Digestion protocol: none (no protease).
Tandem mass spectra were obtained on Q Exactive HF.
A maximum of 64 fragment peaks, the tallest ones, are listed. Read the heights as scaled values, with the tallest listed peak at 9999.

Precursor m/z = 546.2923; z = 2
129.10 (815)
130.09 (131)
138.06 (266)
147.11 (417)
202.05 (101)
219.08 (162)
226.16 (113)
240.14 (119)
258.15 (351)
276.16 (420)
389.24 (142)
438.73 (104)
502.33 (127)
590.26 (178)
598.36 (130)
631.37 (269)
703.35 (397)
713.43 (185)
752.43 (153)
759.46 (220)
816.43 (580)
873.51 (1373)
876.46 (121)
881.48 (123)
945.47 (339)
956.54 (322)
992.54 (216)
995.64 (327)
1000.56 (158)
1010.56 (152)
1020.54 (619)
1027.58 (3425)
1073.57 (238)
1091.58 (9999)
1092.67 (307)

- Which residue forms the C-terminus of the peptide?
  Lysine, symbol K.

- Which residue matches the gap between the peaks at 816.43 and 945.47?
  For a gap of 129.04, the match is glutamate (E), with residue mass 129.04.

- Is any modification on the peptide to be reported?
  Yes. What should be reported: oxidation on M2.

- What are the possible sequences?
  AM(ox)NKELIEK
Chance of being right: 99%

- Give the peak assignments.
  129.10: y1-18, 130.09: y1-17, 147.11: y1, 219.08: b2, 258.15: y2-18, 276.16: y2, 389.24: y3, 502.33: y4, 590.26: b5, 631.37: y5, 703.35: b6, 752.43: b7-64, 759.46: y6, 816.43: b7, 873.51: y7, 881.48: b8-64, 945.47: b8, 956.54: y8-64, 1020.54: y8, 1091.58: parent

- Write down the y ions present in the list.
  y1, y2, y3, y4, y5, y6, y7 and y8.

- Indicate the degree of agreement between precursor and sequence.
  We calculate m/z 546.2919, so the error is +0.7 ppm.